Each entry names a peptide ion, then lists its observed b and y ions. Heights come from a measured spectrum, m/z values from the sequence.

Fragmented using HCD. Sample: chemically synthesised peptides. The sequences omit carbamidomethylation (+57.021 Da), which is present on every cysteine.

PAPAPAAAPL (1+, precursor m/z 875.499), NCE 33
169.097 : 54 "b(2)"
229.155 : 28 "y(2)"
266.150 : 36 "b(3)"
300.192 : 7 "y(3)"
337.187 : 100 "b(4)"
371.229 : 1 "y(4)"
434.240 : 12 "b(5)"
442.266 : 1 "y(5)"
505.277 : 18 "b(6)"
539.319 : 29 "y(6)"
576.314 : 30 "b(7)"
610.356 : 2 "y(7)"
647.351 : 37 "b(8)"
707.409 : 10 "y(8)"
744.404 : 1 "b(9)"
778.446 : 2 "y(9)"

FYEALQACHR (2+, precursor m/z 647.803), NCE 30
175.119 : 14 "y(1)"
311.139 : 61 "b(2)"
312.178 : 12 "y(2)"
336.156 : 3 "y(5)(2+)"
392.698 : 8 "y(6)(2+)"
428.216 : 16 "y(7)(2+)"
440.182 : 34 "b(3)"
472.209 : 23 "y(3)"
492.738 : 33 "y(8)(2+)"
511.219 : 28 "b(4)"
543.246 : 57 "y(4)"
574.269 : 31 "y(9)(2+)"
624.303 : 7 "b(5)"
671.304 : 88 "y(5)"
752.361 : 3 "b(6)"
784.388 : 67 "y(6)"
823.398 : 1 "b(7)"
855.425 : 77 "y(7)"
984.468 : 100 "y(8)"
1120.488 : 2 "b(9)"
1147.531 : 9 "y(9)"

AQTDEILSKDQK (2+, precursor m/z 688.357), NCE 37
147.113 : 16 "y(1)"
200.103 : 100 "b(2)"
275.171 : 36 "y(2)"
301.151 : 13 "b(3)"
390.198 : 37 "y(3)"
416.178 : 6 "b(4)"
416.250 : 1 "y(7)(2+)"
480.772 : 1 "y(8)(2+)"
518.293 : 30 "y(4)"
538.285 : 2 "y(9)(2+)"
545.220 : 10 "b(5)"
588.809 : 5 "y(10)(2+)"
605.325 : 80 "y(5)"
615.304 : 1 "b(11)(2+)"
658.304 : 4 "b(6)"
718.409 : 69 "y(6)"
771.388 : 1 "b(7)"
831.493 : 26 "y(7)"
858.420 : 1 "b(8)"
960.536 : 17 "y(8)"
1075.563 : 18 "y(9)"
1101.542 : 4 "b(10)"
1176.611 : 34 "y(10)"

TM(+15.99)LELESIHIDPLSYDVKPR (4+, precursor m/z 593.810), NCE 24
175.119 : 2 "y(1)"
249.090 : 31 "b(2)"
250.171 : 10 "y(4)(2+)"
272.172 : 6 "y(2)"
307.685 : 2 "y(5)(2+)"
362.174 : 7 "b(3)"
389.216 : 3 "y(6)(2+)"
400.267 : 3 "y(3)"
432.732 : 4 "y(7)(2+)"
480.593 : 6 "y(12)(3+)"
491.217 : 3 "b(4)"
499.335 : 4 "y(4)"
535.763 : 3 "b(9)(2+)"
537.801 : 11 "y(9)(2+)"
547.298 : 10 "y(14)(3+)"
590.312 : 13 "y(15)(3+)"
595.314 : 5 "y(10)(2+)"
614.362 : 4 "y(5)"
628.007 : 21 "y(16)(3+)"
649.818 : 3 "b(11)(2+)"
651.856 : 6 "y(11)(2+)"
671.021 : 25 "y(17)(3+)"
698.345 : 2 "b(12)(2+)"
708.716 : 100 "y(18)(3+)"
720.386 : 8 "y(12)(2+)"
757.728 : 6 "y(19)(3+)"
776.928 : 2 "y(13)(2+)"
777.425 : 6 "y(6)"
820.444 : 4 "y(14)(2+)"
864.457 : 4 "y(7)"
884.965 : 6 "y(15)(2+)"
937.448 : 3 "b(16)(2+)"
941.507 : 4 "y(16)(2+)"
1006.028 : 3 "y(17)(2+)"

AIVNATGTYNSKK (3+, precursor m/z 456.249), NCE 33
147.113 : 30 "y(1)"
185.128 : 87 "b(2)"
275.208 : 11 "y(2)"
284.197 : 5 "b(3)"
320.177 : 5 "y(5)(2+)"
362.240 : 20 "y(3)"
370.701 : 7 "y(6)(2+)"
449.735 : 31 "y(8)(2+)"
476.283 : 20 "y(4)"
485.254 : 28 "y(9)(2+)"
542.275 : 40 "y(10)(2+)"
591.809 : 28 "y(11)(2+)"
639.346 : 34 "y(5)"
740.394 : 21 "y(6)"
797.415 : 100 "y(7)"
898.463 : 85 "y(8)"
969.500 : 55 "y(9)"
1083.543 : 19 "y(10)"

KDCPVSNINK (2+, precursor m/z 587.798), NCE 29
147.113 : 32 "y(1)"
244.129 : 44 "b(2)"
261.156 : 77 "y(2)"
300.644 : 5 "b(5)(2+)"
374.240 : 15 "y(3)"
401.182 : 5 "b(7)(2+)"
404.160 : 33 "b(3)"
466.237 : 8 "y(8)(2+)"
488.283 : 8 "y(4)"
575.315 : 34 "y(5)"
600.281 : 29 "b(5)"
674.383 : 5 "y(6)"
687.313 : 13 "b(6)"
771.436 : 100 "y(7)"
801.356 : 31 "b(7)"
914.440 : 64 "b(8)"
931.467 : 59 "y(8)"
1028.483 : 29 "b(9)"
1046.494 : 75 "y(9)"

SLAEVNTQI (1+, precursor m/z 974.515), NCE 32
201.123 : 44 "b(2)"
260.160 : 24 "y(2)"
272.160 : 67 "b(3)"
361.208 : 8 "y(3)"
401.203 : 100 "b(4)"
475.251 : 10 "y(4)"
500.271 : 25 "b(5)"
715.362 : 11 "b(7)"

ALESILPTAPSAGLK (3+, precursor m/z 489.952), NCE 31
147.113 : 17 "y(1)"
185.128 : 80 "b(2)"
260.197 : 7 "y(2)"
286.674 : 8 "y(6)(2+)"
314.171 : 9 "b(3)"
322.192 : 12 "y(7)(2+)"
401.203 : 19 "b(4)"
421.243 : 65 "y(9)(2+)"
475.287 : 14 "y(5)"
477.785 : 7 "y(10)(2+)"
514.287 : 25 "b(5)"
572.340 : 100 "y(6)"
627.371 : 9 "b(6)"
643.377 : 52 "y(7)"
744.425 : 47 "y(8)"
841.478 : 88 "y(9)"
954.562 : 6 "y(10)"

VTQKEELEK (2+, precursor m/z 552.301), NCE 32
147.113 : 31 "y(1)"
201.123 : 19 "b(2)"
452.243 : 16 "y(7)(2+)"
502.767 : 100 "y(8)(2+)"
647.325 : 15 "y(5)"
715.362 : 14 "b(6)"
775.420 : 41 "y(6)"
903.478 : 30 "y(7)"
1004.526 : 11 "y(8)"

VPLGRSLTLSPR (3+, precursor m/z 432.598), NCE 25
175.119 : 1 "y(1)"
180.106 : 1 "y(3)(2+)"
197.128 : 5 "b(2)"
236.648 : 1 "y(4)(2+)"
272.172 : 1 "y(2)"
287.171 : 1 "y(5)(2+)"
310.213 : 1 "b(3)"
359.204 : 4 "y(3)"
362.229 : 1 "b(7)(2+)"
412.753 : 1 "b(8)(2+)"
465.280 : 1 "y(8)(2+)"
469.295 : 1 "b(9)(2+)"
472.288 : 4 "y(4)"
493.791 : 27 "y(9)(2+)"
550.333 : 70 "y(10)(2+)"
573.336 : 4 "y(5)"
598.859 : 100 "y(11)(2+)"
723.451 : 1 "b(7)"
773.452 : 1 "y(7)"
824.499 : 1 "b(8)"

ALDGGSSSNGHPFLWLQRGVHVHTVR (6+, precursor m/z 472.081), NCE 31
175.119 : 13 "y(1)"
185.128 : 23 "b(2)"
256.651 : 28 "y(4)(2+)"
274.187 : 2 "y(2)"
300.155 : 6 "b(3)"
306.185 : 14 "y(5)(2+)"
357.177 : 4 "b(4)"
374.714 : 4 "y(6)(2+)"
375.235 : 20 "y(3)"
414.198 : 2 "b(5)"
434.590 : 6 "y(11)(3+)"
496.616 : 14 "y(12)(3+)"
501.230 : 2 "b(6)"
512.294 : 31 "y(4)"
534.311 : 15 "y(13)(3+)"
583.334 : 19 "y(14)(3+)"
594.839 : 9 "y(10)(2+)"
611.362 : 8 "y(5)"
615.685 : 100 "y(15)(3+)"
651.381 : 21 "y(11)(2+)"
661.371 : 7 "y(16)(3+)"
680.378 : 5 "y(17)(3+)"
718.392 : 5 "y(18)(3+)"
744.421 : 33 "y(12)(2+)"
747.403 : 12 "y(19)(3+)"
748.421 : 8 "y(6)"
776.414 : 6 "y(20)(3+)"
800.963 : 25 "y(13)(2+)"
874.497 : 16 "y(14)(2+)"
923.023 : 33 "y(15)(2+)"